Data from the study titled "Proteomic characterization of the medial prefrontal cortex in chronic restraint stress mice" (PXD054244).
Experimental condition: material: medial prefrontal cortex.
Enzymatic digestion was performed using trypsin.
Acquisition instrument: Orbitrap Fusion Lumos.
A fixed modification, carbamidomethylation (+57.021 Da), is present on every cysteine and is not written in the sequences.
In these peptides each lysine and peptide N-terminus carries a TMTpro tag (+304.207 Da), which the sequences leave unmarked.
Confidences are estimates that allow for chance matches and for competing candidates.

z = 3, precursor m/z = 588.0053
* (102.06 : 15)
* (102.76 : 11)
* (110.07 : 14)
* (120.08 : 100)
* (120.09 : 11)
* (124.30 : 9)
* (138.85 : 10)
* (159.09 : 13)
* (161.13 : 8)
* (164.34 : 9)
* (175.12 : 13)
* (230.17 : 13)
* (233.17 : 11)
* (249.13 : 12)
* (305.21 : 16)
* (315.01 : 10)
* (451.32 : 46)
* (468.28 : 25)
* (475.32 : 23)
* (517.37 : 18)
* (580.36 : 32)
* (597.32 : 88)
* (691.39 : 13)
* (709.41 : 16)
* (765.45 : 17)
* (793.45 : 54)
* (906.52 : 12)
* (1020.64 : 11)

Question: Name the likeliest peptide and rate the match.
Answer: YEPVLFEEK
Estimated confidence: 0.99

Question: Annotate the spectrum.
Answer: y1 (451.32), y2 (580.36), y3 (709.41), b1 (468.28), b2 (597.32), b4 (793.45), b5 (906.52), y3-H2O (691.39), a4 (765.45), immonium E (102.06), immonium F (120.08), tag ion (305.21)

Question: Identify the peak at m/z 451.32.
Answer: What appears at m/z 451.32 is y1, namely the last residue (K), charge 1+.

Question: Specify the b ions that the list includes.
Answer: b1, b2, b4 and b5.

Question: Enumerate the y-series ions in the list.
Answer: y1, y2 and y3.

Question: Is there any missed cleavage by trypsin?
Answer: None.